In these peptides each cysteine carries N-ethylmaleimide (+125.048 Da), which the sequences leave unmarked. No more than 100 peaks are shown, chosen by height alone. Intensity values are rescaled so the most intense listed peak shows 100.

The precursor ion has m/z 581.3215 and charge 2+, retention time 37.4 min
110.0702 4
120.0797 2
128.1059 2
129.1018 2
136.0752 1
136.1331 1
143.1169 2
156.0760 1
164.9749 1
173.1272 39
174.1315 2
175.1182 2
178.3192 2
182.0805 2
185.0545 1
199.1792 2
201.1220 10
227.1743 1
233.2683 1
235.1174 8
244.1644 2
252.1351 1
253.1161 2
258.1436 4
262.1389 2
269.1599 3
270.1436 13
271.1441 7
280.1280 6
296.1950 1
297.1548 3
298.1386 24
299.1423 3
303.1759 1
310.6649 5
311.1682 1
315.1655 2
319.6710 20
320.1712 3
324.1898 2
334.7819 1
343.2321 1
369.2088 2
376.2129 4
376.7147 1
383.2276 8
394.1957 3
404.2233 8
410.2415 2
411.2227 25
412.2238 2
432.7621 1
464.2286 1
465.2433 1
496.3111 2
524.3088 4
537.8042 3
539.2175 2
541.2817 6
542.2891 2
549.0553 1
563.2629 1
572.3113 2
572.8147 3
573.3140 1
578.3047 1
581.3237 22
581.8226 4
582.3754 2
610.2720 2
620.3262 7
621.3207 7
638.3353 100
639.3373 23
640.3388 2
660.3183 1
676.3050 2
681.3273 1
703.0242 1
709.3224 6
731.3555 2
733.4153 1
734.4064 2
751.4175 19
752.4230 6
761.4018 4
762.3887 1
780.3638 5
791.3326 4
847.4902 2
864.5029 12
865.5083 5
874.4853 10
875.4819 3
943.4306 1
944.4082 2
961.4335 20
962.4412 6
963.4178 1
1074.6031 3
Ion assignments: 175.1182 [y1 +R], 303.1759 [y3 +AG], 404.2233 [y4 +T], 541.2817 [y5 +H], 638.3353 [y6 +P], 319.6710 [y6^2+], 751.4175 [y7 +L], 376.2129 [y7^2+], 864.5029 [y8 +L], 185.0545 [b2 +N[Ammonia-loss]S], 298.1386 [b3 +I], 411.2227 [b4 +L], 524.3088 [b5 +L], 262.1389 [y5-18^2+], 620.3262 [y6-18], 310.6649 [y6-18^2+], 280.1280 [b3-18], 394.1957 [b4-17], 270.1436 [a3], 383.2276 [a4], 496.3111 [a5], 572.3113 [precursor-18^2+], 581.3237 [precursor^2+], 173.1272 [internal SI-28], 199.1792 [internal IL-28], 201.1220 [internal SI], 227.1743 [internal IL], 235.1174 [internal PH], 110.0702 [imm. H], 174.1315 [internal SI-28 iso1], 299.1423 [b3 iso1], 311.1682 [y6-18^2+ iso1], 320.1712 [y6^2+ iso1], 376.7147 [y7^2+ iso1], 412.2238 [b4 iso1], 542.2891 [y5 iso1], 572.8147 [precursor-18^2+ iso1], 573.3140 [precursor-18^2+ iso2], 581.8226 [precursor^2+ iso1], 639.3373 [y6 iso1], 640.3388 [y6 iso2], 752.4230 [y7 iso1], 865.5083 [y8 iso1]
Suggested sequence: N[Ammonia-loss]SILLPHTAGR
P(correct): 70%
Precursor neutral mass: 1160.628 Da

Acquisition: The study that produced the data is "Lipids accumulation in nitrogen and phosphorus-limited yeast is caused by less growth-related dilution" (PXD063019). Organisms in this study: Yarrowia lipolytica and Rhodotorula toruloides. Sample details: strain: IFO0880; material: cells; method: label-free data-dependent acquisition, Orbitrap Fusion Lumos. Proteolysis was carried out with trypsin. Ion dissociation was performed by HCD.